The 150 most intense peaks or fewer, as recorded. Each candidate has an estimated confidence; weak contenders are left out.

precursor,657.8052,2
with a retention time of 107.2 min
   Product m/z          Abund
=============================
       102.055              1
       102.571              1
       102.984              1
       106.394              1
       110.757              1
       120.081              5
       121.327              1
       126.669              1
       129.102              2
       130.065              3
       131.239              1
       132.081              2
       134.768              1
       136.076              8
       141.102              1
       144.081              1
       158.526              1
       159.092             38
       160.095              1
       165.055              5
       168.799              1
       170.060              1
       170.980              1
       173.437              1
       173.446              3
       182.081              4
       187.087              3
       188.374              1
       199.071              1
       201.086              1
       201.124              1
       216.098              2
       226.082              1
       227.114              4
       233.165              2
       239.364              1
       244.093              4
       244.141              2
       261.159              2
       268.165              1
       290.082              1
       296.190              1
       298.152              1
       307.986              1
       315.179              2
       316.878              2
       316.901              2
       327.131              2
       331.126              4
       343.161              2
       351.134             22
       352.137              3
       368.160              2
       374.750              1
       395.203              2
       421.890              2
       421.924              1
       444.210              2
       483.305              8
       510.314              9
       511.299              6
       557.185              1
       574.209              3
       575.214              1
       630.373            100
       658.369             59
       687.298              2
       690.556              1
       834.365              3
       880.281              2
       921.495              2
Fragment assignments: y1+ (182.081), y2+ (368.160), b2+ (244.093), b5+ (574.209), b6+ (687.298), b7+ (834.365), b2-H2O+ (226.082), b3-H2O+ (327.131), b5-NH3+ (557.185), a2+ (216.098), internal-TND (331.126), internal-NDI (343.161), internal-TNDI (444.210), immonium E (102.055), immonium F (120.081), immonium Y (136.076), immonium W (159.092), immonium W isotope (160.095), b5+ isotope (575.214)
Interpretation: NETNDIFLWY
Probability correct: 99%
Mods: none | Molecular formula: C62H83N13O19 | Precursor error: +2.3 ppm | Matched intensity: 24% | Bonds covered: 6 of 9 | Protein: BTB/POZ domain-containing protein 3 (BTBD3, Q9Y2F9) | Residues: 343-352 | Organism: Homo sapiens | Precursor neutral mass: 1313.596 Da | Order not fixed by the main ion series: N1-E2, T3-D5

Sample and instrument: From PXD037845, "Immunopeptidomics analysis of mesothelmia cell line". Source species: Homo sapiens. The spectra come from peptides that were not subjected to protease digestion. MS used: Orbitrap Fusion.